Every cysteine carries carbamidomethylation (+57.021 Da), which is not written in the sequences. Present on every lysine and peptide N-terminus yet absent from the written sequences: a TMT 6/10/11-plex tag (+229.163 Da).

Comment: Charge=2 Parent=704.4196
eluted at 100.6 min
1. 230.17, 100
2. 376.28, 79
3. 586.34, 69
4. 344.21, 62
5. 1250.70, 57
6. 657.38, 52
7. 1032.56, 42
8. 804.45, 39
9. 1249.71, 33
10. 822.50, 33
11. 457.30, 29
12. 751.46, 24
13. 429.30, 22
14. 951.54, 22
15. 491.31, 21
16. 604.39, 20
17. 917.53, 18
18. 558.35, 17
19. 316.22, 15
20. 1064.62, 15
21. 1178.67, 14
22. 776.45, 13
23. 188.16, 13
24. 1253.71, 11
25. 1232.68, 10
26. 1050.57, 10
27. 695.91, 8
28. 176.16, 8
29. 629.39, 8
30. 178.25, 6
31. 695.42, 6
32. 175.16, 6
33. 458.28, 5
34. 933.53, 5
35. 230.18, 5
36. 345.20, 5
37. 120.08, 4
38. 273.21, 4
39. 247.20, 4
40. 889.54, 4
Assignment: NLQ(deam)AFLDK
Confidence: 99%
Formula: C59[13C]8H108N12[15N]2O18
Error: +5.1 ppm
Matched intensity: 79%
Organism: Desulfitobacterium hafniense
Precursor neutral mass: 1406.825 Da
Order not fixed by the main ion series: none
Peaks accounted for:
- immonium F, 120.08
- cleaved tag, 230.17
- a1, 316.22
- b1, 344.21
- y1, 376.28
- a2, 429.30
- b2, 457.30
- y2, 491.31
- a3, 558.35
- b3, 586.34
- y3, 604.39
- a4, 629.39
- b4, 657.38
- precursor-18(2+), 695.42
- precursor-17(2+), 695.91
- y4, 751.46
- a5, 776.45
- b5, 804.45
- y5, 822.50
- a6, 889.54
- b6, 917.53
- y6-18, 933.53
- y6, 951.54
- b7, 1032.56
- y7, 1064.62

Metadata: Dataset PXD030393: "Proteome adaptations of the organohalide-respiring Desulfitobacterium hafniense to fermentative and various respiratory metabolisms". Sample origin: Desulfitobacterium hafniense DCB-2. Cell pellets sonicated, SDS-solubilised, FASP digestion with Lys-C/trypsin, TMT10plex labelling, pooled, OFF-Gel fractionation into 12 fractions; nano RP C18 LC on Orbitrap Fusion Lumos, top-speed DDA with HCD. Proteolysis: trypsin. Fragmentation by HCD; spectra measured on Orbitrap Fusion Lumos.